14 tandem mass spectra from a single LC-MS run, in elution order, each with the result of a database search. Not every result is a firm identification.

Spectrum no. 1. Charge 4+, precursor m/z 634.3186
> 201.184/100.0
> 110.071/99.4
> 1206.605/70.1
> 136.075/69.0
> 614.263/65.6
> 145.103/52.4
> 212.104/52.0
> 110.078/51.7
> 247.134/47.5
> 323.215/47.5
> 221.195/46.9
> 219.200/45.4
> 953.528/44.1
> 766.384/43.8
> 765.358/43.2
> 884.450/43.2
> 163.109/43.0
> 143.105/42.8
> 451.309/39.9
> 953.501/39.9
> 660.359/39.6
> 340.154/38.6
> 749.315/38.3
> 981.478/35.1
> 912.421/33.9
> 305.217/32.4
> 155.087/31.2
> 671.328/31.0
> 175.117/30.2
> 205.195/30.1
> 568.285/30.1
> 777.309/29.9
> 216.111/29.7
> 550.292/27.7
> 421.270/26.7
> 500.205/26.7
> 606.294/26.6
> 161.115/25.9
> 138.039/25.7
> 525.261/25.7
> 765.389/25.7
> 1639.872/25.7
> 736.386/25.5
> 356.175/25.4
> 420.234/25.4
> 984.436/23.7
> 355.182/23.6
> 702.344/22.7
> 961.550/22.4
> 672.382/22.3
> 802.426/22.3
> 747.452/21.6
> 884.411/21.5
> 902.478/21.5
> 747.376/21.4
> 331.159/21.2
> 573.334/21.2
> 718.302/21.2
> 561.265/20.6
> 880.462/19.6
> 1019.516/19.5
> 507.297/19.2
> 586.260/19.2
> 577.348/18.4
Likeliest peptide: [+304.2054]-SSGDNFHAAPNIDHSQEFVR isolated at M+2 (unlikely, 35%)
Measured neutral mass: 2533.245 Da (M+2 peak)
Peak labels: {"H immonium": 110.071, "y(1)": 175.117, "b(7)++": 525.261, "y(4)": 550.292, "y(11)++": 671.328, "y(6)-H2O": 747.376, "b(5)": 765.358, "y(6)": 765.389, "b(14)++": 884.411, "y(7)-H2O": 884.450, "b(6)": 912.421}

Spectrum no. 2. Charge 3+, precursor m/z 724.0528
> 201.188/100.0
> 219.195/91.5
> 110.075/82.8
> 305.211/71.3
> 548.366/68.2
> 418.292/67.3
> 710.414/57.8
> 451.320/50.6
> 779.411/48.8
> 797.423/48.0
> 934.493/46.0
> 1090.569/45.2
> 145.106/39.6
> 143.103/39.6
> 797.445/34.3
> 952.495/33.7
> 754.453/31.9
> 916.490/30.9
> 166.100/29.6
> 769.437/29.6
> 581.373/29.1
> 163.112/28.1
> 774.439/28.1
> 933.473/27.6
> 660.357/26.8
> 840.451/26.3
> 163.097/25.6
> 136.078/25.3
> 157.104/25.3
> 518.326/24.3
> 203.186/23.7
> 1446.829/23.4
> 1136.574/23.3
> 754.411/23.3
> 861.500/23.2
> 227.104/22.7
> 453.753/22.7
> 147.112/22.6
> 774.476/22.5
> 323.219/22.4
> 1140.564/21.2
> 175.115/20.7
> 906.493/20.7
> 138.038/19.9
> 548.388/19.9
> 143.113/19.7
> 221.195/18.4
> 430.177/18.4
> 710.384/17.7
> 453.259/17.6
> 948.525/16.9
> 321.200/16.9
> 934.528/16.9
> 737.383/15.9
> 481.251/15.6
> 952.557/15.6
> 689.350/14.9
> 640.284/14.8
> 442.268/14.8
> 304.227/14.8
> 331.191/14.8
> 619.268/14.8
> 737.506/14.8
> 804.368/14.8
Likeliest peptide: [+304.2054]-IYESHVGMSSPEPK[+304.2054] isolated at M+1 (confident, 99%)
Theoretical neutral mass: 2168.1397 Da | Bond coverage: 11 of 13 | Measured neutral mass: 2169.137 Da (M+1 peak)
Peak labels: {"Y immonium": 136.078, "tag ion": 305.211, "b(1)": 418.292, "y(1)": 451.320, "y(2)": 548.366, "b(10)-H2O++": 689.350, "b(3)": 710.414, "a(4)": 769.437, "y(4)": 774.476, "b(4)-H2O": 779.411, "b(4)": 797.445, "y(5)": 861.500, "a(5)": 906.493, "b(5)-H2O": 916.490, "b(5)": 934.493, "y(6)": 948.525, "b(7)": 1090.569, "y(8)": 1136.574}

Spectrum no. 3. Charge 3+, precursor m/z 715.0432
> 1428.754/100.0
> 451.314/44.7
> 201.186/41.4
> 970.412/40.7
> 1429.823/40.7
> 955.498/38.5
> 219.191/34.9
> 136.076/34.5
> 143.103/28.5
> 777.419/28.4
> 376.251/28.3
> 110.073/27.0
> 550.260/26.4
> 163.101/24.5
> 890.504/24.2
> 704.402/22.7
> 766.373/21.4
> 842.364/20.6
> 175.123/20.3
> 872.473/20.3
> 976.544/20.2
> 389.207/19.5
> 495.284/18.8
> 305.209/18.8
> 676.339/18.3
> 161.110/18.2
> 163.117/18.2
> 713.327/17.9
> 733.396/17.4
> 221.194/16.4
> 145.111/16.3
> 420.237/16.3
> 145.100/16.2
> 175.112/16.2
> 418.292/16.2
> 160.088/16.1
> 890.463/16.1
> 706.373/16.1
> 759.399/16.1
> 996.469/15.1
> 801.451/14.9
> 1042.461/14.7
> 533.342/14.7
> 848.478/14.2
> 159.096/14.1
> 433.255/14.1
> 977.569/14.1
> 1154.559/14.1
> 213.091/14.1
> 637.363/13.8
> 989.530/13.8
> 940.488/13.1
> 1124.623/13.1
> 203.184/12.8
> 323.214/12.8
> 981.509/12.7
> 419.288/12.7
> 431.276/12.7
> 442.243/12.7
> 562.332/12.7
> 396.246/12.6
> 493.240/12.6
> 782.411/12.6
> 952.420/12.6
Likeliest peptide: [+304.2054]-AGQDTIVLAGAEYGSGSSR (confident, 99%)
Theoretical neutral mass: 2142.0860 Da | Bond coverage: 10 of 18 | Measured neutral mass: 2142.108 Da | Specificity: one end was not made by the enzyme
Peak labels: {"Y immonium": 136.076, "y(1)": 175.123, "b(1)": 376.251, "y(5)": 493.240, "a(3)": 533.342, "y(6)": 550.260, "y(7)": 713.327, "b(5)-H2O": 759.399, "b(5)": 777.419, "y(8)": 842.364, "b(6)-H2O": 872.473, "b(6)": 890.504, "y(10)-H2O": 952.420, "y(10)": 970.412, "y(12)": 1154.559}

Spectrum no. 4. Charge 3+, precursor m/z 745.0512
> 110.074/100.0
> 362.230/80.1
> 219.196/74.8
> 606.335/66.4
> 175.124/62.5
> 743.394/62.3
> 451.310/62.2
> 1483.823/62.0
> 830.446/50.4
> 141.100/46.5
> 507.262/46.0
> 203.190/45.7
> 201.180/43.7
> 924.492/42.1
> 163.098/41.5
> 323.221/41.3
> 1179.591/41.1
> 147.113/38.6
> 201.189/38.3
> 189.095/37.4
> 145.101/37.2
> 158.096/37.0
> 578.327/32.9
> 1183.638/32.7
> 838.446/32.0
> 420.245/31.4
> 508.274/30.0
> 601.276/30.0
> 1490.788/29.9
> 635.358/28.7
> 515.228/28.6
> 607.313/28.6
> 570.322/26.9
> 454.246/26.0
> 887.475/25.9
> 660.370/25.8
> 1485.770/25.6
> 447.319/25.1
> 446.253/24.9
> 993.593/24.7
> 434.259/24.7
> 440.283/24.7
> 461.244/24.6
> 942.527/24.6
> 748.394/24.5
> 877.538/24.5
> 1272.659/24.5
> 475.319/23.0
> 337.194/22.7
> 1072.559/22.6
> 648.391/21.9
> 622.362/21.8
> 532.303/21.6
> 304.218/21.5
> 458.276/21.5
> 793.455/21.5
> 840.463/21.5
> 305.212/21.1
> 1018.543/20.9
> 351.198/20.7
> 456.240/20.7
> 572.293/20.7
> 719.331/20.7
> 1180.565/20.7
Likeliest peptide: [+304.2054]-SDVHLSAEEEAAIEAEAR isolated at M+2 (unlikely, 25%)
Measured neutral mass: 2232.132 Da (M+2 peak)
Peak labels: {"H immonium": 110.074, "tag ion": 305.212, "b(2)": 507.262, "b(8)++": 572.293, "b(3)": 606.335, "b(4)": 743.394, "y(8)": 830.446, "b(9)": 1272.659}

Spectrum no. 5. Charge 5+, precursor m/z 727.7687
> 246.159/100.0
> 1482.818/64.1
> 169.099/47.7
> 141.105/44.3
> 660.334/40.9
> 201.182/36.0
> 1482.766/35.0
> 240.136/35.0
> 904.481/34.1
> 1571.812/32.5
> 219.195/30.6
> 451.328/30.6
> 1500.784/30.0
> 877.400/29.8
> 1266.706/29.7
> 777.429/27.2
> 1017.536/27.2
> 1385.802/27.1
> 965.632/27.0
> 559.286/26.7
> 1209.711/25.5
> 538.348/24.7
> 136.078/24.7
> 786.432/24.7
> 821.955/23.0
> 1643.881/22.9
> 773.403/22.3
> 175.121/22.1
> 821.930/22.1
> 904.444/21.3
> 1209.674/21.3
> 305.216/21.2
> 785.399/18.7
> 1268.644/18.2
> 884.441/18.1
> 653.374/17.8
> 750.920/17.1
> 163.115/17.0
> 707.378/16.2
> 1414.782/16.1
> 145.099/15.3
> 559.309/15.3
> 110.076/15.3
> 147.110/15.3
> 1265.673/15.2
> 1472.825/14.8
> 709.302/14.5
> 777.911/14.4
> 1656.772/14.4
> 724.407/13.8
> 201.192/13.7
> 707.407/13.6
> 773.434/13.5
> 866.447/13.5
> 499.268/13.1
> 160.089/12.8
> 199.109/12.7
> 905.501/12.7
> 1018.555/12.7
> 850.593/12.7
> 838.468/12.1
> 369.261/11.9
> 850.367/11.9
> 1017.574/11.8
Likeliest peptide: [+304.2054]-K[+304.2054]LDEN[+0.9840]GFSAAPAAPTDGDNHLMLTPTDAR (probable, 95%)
Theoretical neutral mass: 3633.8194 Da | Bond coverage: 19 of 28 | Measured neutral mass: 3633.807 Da
Peak labels: {"internal-AP": 169.099, "y(1)": 175.121, "internal-PT": 199.109, "internal-AAP": 240.136, "y(2)": 246.159, "tag ion": 305.216, "b(1)++": 369.261, "y(5)": 559.286, "y(6)": 660.334, "b(7)++": 707.407, "b(8)++": 750.920, "y(7)": 773.403, "b(9)-H2O++": 777.429, "b(9)-NH3++": 777.911, "b(9)++": 786.432, "b(10)++": 821.955, "b(2)": 850.593, "y(16)++": 877.400, "y(8)": 904.444, "b(3)": 965.632, "y(9)": 1017.536, "b(5)": 1209.711, "b(6)": 1266.706, "y(11)": 1268.644, "b(8)-H2O": 1482.818, "y(15)": 1656.772}

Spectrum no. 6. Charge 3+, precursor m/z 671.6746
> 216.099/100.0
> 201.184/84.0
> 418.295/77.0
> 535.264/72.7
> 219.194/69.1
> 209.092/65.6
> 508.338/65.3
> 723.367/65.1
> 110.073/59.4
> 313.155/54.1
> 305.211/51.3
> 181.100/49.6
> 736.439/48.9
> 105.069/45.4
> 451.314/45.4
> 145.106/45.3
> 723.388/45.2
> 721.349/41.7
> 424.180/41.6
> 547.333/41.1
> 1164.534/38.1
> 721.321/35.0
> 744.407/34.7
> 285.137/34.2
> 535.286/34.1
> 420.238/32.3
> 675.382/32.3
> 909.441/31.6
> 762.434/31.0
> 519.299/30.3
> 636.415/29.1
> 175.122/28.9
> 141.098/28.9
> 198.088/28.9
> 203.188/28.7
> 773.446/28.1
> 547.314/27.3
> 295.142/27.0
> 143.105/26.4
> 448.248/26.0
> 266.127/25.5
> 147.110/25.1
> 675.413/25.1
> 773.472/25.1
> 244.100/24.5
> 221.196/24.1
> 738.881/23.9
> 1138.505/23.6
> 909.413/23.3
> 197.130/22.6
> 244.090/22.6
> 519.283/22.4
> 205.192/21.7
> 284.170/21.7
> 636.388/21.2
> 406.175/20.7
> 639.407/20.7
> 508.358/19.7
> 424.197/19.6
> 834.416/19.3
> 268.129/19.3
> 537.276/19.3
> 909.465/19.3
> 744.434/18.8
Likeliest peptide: [+304.2054]-LEQSLNN[+0.9840]GEGFASSVR (likely, 80%); [+304.2054]-LEQSLN[+0.9840]NGEGFASSVR (unlikely, 15%)
Measured neutral mass: 2012.002 Da
Peak labels (top candidate): {"y(1)": 175.122, "tag ion": 305.211, "b(1)": 418.295, "y(4)": 448.248, "y(5)": 519.283, "b(2)": 547.333, "y(7)": 723.388, "b(4)-H2O": 744.407, "b(4)": 762.434, "y(8)-H2O": 834.416, "y(9)": 909.441, "y(11)": 1138.505}

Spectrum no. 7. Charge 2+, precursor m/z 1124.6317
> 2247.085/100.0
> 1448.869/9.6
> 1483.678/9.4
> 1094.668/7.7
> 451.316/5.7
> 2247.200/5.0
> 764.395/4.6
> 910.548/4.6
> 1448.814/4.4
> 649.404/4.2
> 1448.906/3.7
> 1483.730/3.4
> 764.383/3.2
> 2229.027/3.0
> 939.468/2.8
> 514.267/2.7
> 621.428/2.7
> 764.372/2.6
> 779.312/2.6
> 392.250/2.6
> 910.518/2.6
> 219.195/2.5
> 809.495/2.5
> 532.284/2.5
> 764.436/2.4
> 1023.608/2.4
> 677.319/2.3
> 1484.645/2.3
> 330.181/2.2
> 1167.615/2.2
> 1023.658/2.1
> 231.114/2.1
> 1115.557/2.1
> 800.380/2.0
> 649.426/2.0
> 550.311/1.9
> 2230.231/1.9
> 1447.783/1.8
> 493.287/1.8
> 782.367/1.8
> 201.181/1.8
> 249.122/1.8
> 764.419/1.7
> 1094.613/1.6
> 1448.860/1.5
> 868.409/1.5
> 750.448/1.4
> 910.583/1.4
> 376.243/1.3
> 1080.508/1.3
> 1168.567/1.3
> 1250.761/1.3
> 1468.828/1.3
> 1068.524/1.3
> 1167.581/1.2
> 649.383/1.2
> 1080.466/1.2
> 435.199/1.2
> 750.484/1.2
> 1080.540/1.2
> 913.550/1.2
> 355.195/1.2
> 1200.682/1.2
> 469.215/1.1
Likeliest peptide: FTVTTYSPTGVAITSTGIK[+304.2054] (probable, 90%)
Theoretical neutral mass: 2247.2305 Da | Bond coverage: 8 of 18 | Measured neutral mass: 2247.249 Da
Peak labels: {"b(2)-H2O": 231.114, "b(2)": 249.122, "b(3)-H2O": 330.181, "y(1)": 451.316, "y(3)": 621.428, "b(7)-H2O": 782.367, "b(7)": 800.380, "y(5)": 809.495, "y(6)": 910.548, "y(8)": 1094.668, "y(10)": 1250.761, "y(12)": 1448.860}

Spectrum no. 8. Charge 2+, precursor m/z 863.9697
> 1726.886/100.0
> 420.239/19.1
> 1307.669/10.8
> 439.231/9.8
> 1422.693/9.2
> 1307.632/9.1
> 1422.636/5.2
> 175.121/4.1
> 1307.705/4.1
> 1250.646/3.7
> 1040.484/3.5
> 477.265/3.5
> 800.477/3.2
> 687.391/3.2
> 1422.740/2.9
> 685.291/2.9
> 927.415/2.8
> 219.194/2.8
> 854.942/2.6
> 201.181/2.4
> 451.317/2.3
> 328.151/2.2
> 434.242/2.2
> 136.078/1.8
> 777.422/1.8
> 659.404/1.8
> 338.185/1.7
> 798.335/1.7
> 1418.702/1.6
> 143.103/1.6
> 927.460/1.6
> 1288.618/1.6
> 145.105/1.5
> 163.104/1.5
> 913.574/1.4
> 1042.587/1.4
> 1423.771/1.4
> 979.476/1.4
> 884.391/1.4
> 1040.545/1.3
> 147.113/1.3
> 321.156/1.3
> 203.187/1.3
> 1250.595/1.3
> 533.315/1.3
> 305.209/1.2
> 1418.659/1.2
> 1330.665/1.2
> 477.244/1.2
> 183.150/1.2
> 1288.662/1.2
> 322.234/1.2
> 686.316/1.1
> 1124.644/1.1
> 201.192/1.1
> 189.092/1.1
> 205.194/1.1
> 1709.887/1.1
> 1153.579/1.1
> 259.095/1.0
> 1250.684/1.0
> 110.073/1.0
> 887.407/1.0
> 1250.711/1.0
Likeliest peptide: [+304.2054]-N[+0.9840]GPIILEMDTYR (probable, 90%)
Theoretical neutral mass: 1725.8914 Da | Bond coverage: 10 of 11 | Measured neutral mass: 1725.925 Da
Peak labels: {"Y immonium": 136.078, "y(1)": 175.121, "y(2)-NH3": 321.156, "y(2)": 338.185, "b(1)": 420.239, "y(3)": 439.231, "b(2)": 477.265, "a(4)": 659.404, "y(5)": 685.291, "b(4)": 687.391, "b(5)": 800.477, "parent-H2O++": 854.942, "b(6)": 913.574, "y(7)": 927.415, "y(9)": 1153.579, "y(10)": 1250.646, "b(9)": 1288.662, "y(11)": 1307.669}

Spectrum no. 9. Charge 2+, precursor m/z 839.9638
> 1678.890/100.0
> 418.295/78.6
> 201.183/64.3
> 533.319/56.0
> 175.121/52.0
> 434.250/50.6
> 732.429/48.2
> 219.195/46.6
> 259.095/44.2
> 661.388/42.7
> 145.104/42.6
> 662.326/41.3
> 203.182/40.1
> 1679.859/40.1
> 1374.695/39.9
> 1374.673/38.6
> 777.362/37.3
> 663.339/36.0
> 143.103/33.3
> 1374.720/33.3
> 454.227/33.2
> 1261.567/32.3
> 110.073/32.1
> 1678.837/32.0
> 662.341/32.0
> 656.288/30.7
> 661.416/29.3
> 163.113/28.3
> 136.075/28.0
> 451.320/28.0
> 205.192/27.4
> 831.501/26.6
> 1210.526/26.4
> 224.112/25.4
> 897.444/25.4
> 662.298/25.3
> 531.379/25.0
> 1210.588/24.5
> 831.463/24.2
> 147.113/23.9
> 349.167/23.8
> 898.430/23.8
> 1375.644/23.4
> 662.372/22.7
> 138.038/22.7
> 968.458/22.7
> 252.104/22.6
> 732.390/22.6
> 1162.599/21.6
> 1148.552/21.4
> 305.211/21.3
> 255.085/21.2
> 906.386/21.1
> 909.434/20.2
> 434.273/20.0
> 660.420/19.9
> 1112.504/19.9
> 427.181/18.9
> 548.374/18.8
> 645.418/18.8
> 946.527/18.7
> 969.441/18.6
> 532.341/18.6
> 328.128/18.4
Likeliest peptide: [+304.2054]-LIEIEN[+0.9840]NIMER (likely, 80%)
Measured neutral mass: 1677.913 Da
Peak labels: {"y(1)": 175.121, "tag ion": 305.211, "b(1)": 418.295, "b(2)": 531.379, "b(3)": 660.420, "y(5)": 662.326, "y(7)": 906.386, "parent": 1678.890}

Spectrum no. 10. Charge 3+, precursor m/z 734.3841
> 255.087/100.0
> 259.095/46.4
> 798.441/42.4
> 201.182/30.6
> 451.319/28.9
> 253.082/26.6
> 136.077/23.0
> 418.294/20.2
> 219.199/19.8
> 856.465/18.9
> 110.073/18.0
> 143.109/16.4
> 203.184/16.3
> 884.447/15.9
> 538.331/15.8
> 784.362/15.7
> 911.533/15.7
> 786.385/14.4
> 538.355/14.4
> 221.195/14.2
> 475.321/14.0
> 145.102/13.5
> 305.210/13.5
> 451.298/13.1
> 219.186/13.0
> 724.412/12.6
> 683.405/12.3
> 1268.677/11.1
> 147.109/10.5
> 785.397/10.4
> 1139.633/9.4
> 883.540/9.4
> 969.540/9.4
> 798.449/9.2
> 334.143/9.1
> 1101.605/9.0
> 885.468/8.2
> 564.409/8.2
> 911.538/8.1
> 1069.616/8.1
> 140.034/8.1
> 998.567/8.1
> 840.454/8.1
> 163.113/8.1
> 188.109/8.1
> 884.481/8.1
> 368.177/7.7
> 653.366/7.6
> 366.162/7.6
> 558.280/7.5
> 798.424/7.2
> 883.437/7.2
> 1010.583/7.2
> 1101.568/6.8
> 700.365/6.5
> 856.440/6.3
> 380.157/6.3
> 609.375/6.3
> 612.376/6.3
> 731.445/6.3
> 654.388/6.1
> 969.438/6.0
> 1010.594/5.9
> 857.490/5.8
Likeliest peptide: [+304.2054]-GIM[+15.9949]YC[+57.0215]ALTLAC[+57.0215]SSK[+304.2054] isolated at M+2 (likely, 65%)
Measured neutral mass: 2200.130 Da (M+2 peak)
Peak labels: {"Y immonium": 136.077, "y(1)": 451.319, "b(2)": 475.321, "y(2)": 538.355, "y(5)": 856.440, "y(6)": 969.540}

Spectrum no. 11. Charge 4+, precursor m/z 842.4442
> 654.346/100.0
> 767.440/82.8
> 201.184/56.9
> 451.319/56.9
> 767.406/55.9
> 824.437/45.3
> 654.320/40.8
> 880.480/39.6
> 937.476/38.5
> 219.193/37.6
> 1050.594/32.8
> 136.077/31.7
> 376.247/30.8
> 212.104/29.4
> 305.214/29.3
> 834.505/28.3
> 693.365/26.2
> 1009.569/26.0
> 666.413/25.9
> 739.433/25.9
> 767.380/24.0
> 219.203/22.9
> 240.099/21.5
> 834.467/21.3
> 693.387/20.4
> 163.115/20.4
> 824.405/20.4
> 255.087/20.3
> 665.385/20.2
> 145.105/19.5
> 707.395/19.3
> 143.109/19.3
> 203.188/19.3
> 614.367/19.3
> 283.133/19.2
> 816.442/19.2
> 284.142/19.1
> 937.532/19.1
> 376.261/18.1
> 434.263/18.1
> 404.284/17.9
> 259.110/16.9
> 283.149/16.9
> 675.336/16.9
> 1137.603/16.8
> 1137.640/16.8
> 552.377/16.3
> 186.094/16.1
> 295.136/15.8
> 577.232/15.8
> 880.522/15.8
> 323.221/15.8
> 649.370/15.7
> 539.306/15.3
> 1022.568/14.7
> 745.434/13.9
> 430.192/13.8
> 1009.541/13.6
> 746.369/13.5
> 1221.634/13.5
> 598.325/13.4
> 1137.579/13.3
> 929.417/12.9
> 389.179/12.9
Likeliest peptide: [+304.2054]-AYDLLEQTPNAFM[+15.9949]LQQFSNPANTK[+304.2054] isolated at M+1 (possible, 55%); [+304.2054]-AYDLLEQTPN[+0.9840]AFM[+15.9949]LQQFSNPANTK[+304.2054] (unlikely, 15%); [+304.2054]-AYDLLEQTPNAFM[+15.9949]LQQFSN[+0.9840]PANTK[+304.2054] (unlikely, 10%)
Measured neutral mass: 3365.748 Da (M+1 peak)
Peak labels (top candidate): {"Y immonium": 136.077, "tag ion": 305.214, "b(1)": 376.247, "y(1)": 451.319, "b(2)": 539.306, "y(2)": 552.377, "y(3)-NH3": 649.370, "b(3)": 654.346, "y(3)": 666.413, "y(11)-H2O++": 767.406, "y(5)": 834.505, "b(5)": 880.522, "b(6)": 1009.541, "b(7)": 1137.603, "b(8)-NH3": 1221.634}

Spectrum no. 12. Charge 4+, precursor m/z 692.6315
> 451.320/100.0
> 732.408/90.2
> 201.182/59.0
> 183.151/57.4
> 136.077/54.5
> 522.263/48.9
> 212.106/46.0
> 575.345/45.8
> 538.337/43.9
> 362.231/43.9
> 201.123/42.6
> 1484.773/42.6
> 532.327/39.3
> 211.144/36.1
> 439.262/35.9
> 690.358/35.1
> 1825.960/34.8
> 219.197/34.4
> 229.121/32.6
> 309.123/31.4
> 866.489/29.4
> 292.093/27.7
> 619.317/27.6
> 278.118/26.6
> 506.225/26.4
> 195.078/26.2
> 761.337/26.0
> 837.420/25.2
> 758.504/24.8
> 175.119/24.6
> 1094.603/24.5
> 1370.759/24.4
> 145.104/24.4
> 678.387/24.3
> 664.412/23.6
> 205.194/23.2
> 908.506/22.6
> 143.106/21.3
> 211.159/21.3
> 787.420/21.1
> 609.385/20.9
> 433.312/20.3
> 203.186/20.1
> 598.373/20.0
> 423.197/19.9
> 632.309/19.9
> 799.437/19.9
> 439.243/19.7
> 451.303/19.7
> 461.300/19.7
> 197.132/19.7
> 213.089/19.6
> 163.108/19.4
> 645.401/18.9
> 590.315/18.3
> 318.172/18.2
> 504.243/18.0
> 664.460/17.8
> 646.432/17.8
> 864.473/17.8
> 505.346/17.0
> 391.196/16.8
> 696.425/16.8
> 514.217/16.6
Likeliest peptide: NPNPVPIPLIDINYLVESDGRK[+304.2054] (confident, 99%)
Theoretical neutral mass: 2766.5223 Da | Bond coverage: 12 of 21 | Measured neutral mass: 2766.497 Da
Peak labels: {"Y immonium": 136.077, "b(2)-NH3": 195.078, "b(2)": 212.106, "b(3)-NH3": 309.123, "internal-INY": 391.196, "b(4)": 423.197, "y(1)": 451.320, "internal-DINY": 506.225, "b(5)": 522.263, "b(6)": 619.317, "b(7)": 732.408, "y(11)++": 799.437, "y(5)": 866.489, "y(7)": 1094.603, "y(9)": 1370.759, "y(10)": 1484.773, "y(13)": 1825.960}

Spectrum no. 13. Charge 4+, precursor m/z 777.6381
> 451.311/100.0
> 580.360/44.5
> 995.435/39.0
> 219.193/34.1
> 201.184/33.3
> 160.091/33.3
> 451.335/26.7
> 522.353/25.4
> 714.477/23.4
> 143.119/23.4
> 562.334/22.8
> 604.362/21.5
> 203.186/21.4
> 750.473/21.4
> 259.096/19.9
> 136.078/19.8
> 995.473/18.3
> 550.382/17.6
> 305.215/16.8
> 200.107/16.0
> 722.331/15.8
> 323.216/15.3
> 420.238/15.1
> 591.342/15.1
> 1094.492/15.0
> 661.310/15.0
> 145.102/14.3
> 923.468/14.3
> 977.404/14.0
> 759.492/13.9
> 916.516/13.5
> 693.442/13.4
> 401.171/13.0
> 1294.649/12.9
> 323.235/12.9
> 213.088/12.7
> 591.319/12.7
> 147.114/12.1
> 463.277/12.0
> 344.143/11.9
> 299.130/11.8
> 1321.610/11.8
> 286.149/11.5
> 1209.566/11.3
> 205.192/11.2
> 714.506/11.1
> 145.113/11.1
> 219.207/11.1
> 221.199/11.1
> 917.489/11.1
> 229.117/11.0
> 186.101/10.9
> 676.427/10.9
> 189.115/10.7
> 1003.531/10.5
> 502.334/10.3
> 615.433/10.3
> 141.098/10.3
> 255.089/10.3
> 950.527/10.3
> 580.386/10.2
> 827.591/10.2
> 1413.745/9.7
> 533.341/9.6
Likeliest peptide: [+304.2054]-N[+0.9840]MGNTGDVNLYAQMIDDAEGLEK[+304.2054] (probable, 85%)
Theoretical neutral mass: 3106.5048 Da | Bond coverage: 10 of 22 | Measured neutral mass: 3106.523 Da
Peak labels: {"Y immonium": 136.078, "internal-IDD": 344.143, "b(1)": 420.238, "y(1)": 451.311, "y(2)": 580.360, "y(3)-NH3": 676.427, "y(3)": 693.442, "b(4)": 722.331, "y(4)": 750.473, "y(6)": 950.527, "b(7)": 995.435, "b(8)": 1094.492, "b(10)": 1321.610}

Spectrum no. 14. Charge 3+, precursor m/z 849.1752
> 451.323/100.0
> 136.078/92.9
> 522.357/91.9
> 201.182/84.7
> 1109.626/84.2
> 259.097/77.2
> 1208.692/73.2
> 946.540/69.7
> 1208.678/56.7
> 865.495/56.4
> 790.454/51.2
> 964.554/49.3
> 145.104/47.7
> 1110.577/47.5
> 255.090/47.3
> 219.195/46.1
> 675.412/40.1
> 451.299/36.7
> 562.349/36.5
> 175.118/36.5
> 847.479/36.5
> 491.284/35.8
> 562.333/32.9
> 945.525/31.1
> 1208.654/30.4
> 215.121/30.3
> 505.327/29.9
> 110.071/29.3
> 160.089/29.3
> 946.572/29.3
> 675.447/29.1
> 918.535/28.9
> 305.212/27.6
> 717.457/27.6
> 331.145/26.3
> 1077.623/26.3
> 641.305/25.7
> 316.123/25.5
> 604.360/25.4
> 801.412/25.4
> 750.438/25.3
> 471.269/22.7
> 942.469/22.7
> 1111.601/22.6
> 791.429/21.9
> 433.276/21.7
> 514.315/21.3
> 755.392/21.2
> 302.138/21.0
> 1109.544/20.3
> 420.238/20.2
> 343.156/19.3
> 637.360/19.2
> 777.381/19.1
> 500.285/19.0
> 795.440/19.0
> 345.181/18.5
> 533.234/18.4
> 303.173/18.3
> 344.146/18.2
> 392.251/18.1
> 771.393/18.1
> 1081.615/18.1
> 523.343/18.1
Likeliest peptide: [+304.2054]-SLGIN[+0.9840]GVYVFLLVDDLAK[+304.2054] (likely, 65%)
Measured neutral mass: 2544.504 Da
Peak labels: {"Y immonium": 136.078, "tag ion": 305.212, "internal-DDL": 344.146, "b(1)": 392.251, "y(1)": 451.323, "b(2)": 505.327, "y(2)": 522.357, "b(3)": 562.349, "b(4)": 675.447, "b(5)": 790.454, "b(6)": 847.479, "y(5)": 865.495, "b(7)": 946.540, "y(6)": 964.554, "y(17)++": 1077.623, "a(8)": 1081.615, "b(8)": 1109.626, "b(9)": 1208.678}

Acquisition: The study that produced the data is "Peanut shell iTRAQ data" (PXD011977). Taxonomy: Arachis hypogaea. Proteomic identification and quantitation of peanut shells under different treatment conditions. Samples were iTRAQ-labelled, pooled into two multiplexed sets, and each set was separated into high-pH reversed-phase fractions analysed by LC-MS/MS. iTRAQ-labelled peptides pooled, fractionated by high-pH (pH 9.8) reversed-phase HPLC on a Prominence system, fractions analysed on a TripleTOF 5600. Recorded for this sample: run type: fraction series; material: shell; extract: high-pH reversed-phase peptide fraction; itraq channels: mixed treatment conditions. The digestion used trypsin. Tandem mass spectra were obtained on TripleTOF 5600.